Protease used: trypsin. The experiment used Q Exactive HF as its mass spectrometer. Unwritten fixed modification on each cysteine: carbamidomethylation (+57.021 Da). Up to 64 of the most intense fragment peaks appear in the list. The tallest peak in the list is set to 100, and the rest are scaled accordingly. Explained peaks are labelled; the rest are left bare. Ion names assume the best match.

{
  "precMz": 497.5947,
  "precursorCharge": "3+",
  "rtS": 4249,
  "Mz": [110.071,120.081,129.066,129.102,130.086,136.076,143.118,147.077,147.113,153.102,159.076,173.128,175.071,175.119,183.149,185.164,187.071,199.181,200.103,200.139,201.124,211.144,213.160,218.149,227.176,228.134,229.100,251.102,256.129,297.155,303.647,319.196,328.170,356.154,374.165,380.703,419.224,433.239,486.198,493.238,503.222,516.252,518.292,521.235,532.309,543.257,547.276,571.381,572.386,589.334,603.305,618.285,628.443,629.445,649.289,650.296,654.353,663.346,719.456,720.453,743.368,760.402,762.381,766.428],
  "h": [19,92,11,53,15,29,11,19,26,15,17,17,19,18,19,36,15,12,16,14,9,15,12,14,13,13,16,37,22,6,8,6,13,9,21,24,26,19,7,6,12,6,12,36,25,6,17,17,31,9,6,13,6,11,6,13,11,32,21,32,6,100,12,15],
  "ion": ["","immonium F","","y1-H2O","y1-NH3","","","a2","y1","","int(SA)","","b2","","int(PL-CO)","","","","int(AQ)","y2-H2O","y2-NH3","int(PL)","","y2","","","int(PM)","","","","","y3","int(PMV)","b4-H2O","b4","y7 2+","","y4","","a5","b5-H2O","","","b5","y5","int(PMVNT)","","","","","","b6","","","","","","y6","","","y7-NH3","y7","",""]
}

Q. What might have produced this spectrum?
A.
  SSAQFPLPMVNTAK (prob. 99%)

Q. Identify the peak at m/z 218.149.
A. At m/z 218.149 the ion is y2, which denotes the last 2 residues (AK), charge 1+.

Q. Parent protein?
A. DUF2079 domain-containing protein (IGS65_007160, A0AAX1K143), residues 453 to 466.